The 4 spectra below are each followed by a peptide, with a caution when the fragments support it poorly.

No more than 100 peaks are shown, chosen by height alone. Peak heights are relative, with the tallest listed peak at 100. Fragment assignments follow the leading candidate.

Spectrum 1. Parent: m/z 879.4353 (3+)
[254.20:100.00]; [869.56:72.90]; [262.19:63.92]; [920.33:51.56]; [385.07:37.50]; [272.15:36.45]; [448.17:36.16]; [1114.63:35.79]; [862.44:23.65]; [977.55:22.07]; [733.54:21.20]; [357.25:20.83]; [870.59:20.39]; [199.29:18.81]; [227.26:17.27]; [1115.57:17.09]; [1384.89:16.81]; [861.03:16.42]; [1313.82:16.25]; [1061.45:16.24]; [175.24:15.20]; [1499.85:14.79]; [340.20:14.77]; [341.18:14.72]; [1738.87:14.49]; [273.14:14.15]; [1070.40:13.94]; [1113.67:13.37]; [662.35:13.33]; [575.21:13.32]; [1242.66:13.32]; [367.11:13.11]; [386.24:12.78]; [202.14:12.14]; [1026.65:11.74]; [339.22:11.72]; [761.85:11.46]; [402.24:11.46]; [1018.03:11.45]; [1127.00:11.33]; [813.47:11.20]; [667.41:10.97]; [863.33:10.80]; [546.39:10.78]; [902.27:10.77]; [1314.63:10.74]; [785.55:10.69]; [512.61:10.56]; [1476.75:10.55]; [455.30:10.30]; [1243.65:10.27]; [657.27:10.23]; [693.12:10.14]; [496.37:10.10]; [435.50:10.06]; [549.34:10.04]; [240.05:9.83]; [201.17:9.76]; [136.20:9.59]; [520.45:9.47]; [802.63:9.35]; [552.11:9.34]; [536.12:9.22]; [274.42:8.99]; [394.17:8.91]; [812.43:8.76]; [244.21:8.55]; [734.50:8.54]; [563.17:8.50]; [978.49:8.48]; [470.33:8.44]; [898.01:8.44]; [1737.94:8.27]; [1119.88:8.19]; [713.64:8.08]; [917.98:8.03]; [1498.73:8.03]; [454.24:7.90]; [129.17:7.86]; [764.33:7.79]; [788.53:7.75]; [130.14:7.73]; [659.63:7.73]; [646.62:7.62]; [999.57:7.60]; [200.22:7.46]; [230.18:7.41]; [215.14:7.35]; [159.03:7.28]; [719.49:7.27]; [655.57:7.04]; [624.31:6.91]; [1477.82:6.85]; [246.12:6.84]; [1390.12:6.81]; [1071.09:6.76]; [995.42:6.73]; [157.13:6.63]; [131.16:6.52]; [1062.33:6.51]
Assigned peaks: none made
What it could be: none found

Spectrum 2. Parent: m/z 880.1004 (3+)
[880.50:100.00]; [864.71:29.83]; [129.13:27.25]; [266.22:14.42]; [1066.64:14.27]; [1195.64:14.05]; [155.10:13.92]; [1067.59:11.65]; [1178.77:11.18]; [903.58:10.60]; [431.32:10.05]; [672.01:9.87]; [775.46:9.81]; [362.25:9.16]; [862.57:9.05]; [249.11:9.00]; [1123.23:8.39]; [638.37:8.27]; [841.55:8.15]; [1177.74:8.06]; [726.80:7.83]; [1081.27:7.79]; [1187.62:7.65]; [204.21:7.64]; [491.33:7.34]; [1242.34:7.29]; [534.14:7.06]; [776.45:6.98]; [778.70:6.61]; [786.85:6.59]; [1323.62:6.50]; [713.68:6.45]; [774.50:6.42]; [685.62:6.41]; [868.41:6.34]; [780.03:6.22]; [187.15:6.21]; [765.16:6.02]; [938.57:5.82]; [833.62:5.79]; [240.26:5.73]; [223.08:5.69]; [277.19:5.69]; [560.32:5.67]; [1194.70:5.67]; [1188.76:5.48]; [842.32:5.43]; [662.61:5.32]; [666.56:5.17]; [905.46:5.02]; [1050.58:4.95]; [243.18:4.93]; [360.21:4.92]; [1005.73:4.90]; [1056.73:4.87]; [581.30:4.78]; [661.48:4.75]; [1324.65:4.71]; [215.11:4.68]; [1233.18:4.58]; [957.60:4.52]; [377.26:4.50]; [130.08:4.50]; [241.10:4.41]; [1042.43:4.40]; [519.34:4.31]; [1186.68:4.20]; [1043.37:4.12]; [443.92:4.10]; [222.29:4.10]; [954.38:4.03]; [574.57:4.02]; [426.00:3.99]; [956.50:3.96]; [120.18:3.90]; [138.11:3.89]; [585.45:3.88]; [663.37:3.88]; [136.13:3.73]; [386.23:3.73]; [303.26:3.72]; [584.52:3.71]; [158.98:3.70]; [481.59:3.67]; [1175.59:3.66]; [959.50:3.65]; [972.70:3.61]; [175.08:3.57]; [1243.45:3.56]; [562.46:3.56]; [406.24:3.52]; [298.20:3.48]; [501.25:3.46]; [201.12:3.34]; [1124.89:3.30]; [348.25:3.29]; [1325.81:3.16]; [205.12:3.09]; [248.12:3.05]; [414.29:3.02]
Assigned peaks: 120.18 imm(F), 129.13 y1-H2O, 187.15 y2-NH3, 204.21 y2, 240.26 b2-H2O, 386.23 b3, 414.29 y4, 501.25 y5, 638.37 y6, 841.55 b8
What it could be:
1. EKKPGDGEVSPSTEDAPFQHSPLGK selected as M+1, 0.90
Share of listed intensity explained: 11%
Bonds covered: 6 of 24
From protein: Germinal-center associated nuclear protein (MCM3AP, O60318)
Taxon: Homo sapiens

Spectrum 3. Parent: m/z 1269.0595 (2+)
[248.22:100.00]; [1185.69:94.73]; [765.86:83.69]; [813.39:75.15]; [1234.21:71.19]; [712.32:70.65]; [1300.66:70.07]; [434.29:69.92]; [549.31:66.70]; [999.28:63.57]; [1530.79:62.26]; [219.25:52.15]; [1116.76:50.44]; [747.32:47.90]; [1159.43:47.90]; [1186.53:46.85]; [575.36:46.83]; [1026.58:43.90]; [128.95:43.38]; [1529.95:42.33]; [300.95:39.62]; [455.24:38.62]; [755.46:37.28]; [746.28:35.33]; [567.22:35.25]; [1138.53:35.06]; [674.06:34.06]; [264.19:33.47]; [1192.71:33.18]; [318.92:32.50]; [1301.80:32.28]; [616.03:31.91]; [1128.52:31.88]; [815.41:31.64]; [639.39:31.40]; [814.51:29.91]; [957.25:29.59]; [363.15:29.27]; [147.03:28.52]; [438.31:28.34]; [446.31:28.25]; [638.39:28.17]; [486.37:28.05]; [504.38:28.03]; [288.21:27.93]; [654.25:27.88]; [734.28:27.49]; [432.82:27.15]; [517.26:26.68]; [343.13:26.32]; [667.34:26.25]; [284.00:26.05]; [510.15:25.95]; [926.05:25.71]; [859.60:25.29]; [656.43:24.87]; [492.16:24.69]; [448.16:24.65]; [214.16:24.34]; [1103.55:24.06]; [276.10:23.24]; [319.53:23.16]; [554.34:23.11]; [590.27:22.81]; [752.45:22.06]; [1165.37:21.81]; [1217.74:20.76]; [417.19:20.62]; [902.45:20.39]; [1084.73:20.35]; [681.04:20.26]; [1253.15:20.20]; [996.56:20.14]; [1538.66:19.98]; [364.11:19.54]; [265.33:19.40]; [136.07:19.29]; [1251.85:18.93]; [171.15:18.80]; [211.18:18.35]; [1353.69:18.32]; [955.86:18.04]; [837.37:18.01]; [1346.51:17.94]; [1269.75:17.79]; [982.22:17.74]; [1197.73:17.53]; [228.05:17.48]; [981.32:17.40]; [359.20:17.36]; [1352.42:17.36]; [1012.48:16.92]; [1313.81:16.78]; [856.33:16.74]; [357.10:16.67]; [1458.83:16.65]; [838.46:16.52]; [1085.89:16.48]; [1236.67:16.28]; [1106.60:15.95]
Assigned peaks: 136.07 imm(Y), 147.03 y1, 219.25 a2, 248.22 y2, 434.29 y4, 486.37 b4-H2O, 504.38 b4, 549.31 y5, 639.39 a5, 667.34 b5, 712.32 y6, 813.39 y7, 814.51 y7 iso1, 1128.52 y9, 1138.53 b10, 1185.69 y10, 1186.53 y10 iso1, 1300.66 y11, 1301.80 y11 iso1, 1538.66 b14
What it could be:
1. VFKQ[+0.9840]YANDNGVDGEWTYDDATK, 0.85
Share of listed intensity explained: 30%
Bonds covered: 13 of 21
From protein: Immunoglobulin G-binding protein G (spg, P06654)
Taxon: Streptococcus sp.

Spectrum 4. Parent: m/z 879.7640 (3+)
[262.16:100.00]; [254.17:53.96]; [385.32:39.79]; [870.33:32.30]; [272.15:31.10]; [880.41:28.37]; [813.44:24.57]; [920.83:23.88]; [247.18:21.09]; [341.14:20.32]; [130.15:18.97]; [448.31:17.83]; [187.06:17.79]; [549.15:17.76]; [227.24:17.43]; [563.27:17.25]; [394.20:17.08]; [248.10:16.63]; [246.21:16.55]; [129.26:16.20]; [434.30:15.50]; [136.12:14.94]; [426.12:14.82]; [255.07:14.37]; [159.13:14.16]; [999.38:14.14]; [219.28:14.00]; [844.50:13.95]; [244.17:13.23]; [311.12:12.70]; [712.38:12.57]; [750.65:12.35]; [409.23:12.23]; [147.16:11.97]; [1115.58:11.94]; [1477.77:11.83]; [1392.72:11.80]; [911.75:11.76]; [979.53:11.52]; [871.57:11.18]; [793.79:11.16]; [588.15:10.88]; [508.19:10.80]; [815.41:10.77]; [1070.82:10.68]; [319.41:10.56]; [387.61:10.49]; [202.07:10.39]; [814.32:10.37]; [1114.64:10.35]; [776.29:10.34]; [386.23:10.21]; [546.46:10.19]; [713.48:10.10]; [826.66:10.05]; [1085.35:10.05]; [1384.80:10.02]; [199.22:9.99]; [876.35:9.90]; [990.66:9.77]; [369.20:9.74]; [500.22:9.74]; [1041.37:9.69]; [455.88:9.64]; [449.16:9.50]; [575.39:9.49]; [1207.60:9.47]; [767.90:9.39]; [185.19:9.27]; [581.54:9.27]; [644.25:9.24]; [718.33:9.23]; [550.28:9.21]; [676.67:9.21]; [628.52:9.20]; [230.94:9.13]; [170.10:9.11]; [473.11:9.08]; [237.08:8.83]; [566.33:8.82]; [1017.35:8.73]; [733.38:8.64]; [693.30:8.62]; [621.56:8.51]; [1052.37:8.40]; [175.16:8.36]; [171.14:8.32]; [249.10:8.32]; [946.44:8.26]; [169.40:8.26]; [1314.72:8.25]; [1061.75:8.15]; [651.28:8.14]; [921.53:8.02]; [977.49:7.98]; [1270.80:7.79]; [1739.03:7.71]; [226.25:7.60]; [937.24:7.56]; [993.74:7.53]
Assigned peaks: 130.15 y1-NH3, 136.12 imm(Y), 147.16 y1, 159.13 b3++, 246.21 y2, 409.23 y3, 500.22 b5-NH3, 628.52 b12++, 712.38 y6, 1114.64 b22++
What it could be:
1. KSTEAPVTPNTEIADVSSPTSDYVK selected as M+1, 0.65

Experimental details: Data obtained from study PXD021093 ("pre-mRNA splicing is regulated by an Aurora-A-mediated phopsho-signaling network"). The analysed material came from Homo sapiens. The peptides come from proteins digested with trypsin. Instrument | Orbitrap Fusion. The fragment scans are low resolution (about ±0.5 m/z).